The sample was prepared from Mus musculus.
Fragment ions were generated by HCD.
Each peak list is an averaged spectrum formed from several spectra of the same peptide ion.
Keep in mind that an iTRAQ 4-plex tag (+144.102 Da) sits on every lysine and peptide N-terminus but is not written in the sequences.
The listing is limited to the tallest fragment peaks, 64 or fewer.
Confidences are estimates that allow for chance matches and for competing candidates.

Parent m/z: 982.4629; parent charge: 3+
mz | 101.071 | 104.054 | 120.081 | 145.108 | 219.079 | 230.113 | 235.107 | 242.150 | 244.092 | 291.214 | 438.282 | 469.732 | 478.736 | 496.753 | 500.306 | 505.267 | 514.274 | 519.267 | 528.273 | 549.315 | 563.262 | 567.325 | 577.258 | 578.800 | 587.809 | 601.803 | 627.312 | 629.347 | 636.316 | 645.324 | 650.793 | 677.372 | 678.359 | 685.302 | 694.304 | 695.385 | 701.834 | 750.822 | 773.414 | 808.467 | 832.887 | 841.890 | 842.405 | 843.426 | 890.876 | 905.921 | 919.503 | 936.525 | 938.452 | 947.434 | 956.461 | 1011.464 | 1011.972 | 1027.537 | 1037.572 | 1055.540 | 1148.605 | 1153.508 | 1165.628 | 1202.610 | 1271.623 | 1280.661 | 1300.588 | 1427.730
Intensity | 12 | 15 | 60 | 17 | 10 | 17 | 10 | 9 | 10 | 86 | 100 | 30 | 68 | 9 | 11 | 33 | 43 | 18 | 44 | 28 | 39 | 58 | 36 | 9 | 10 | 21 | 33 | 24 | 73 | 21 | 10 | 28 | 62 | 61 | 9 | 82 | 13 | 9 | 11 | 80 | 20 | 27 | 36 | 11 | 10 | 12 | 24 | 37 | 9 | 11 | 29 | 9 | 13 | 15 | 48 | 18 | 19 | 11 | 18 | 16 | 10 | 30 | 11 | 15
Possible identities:
- RAGAEGSS[+79.9663]NVFSMFDQTQIQEFK [moderate, 70%]
- RAGAEGS[+79.9663]SNVFSMFDQTQIQEFK [very low, 30%]
Protein: Myosin regulatory light chain 11 (Myl11, P97457) | Location: 9-31 | Organism: Mus musculus
Marked peaks for the first candidate: 438.282 (y(2)); 291.214 (y(1)); 695.385 (y(4)); 808.467 (y(5)); 478.736 (b(9)-H3PO4++); 678.359 (y(4)-NH3); 685.302 (b(12)-H2O++); 120.081 (Imm-F); 567.325 (y(3)); 1037.572 (y(7)); 528.273 (b(10)-H3PO4++); 936.525 (y(6)); 577.258 (b(10)++); 842.405 (b(15)-H3PO4++ 13C); 1280.661 (y(9)); 956.461 (b(9)-H3PO4); 549.315 (y(3)-H2O); 677.372 (y(4)-H2O); 841.890 (b(15)-H3PO4++); 629.347 (b(5)); 919.503 (y(6)-NH3); 601.803 (b(11)-H3PO4++); 645.324 (b(12)-H3PO4++); 1148.605 (y(8)-NH3); 1055.540 (b(10)-H3PO4); 1165.628 (y(8)); 145.108 (intact tag); 230.113 (internal-QT); 1202.610 (b(11)-H3PO4); 1427.730 (y(10)); 104.054 (Imm-M); 101.071 (Imm-Q); 905.921 (b(16)-H3PO4++); 1300.588 (b(11)); 500.306 (b(4)); 1153.508 (b(10)); 650.793 (b(11)++); 244.092 (internal-DQ); 890.876 (b(15)++); 235.107 (internal-FS); 219.079 (internal-SM); 750.822 (b(13)-H2O++); 242.150 (internal-QI); 694.304 (b(12)++)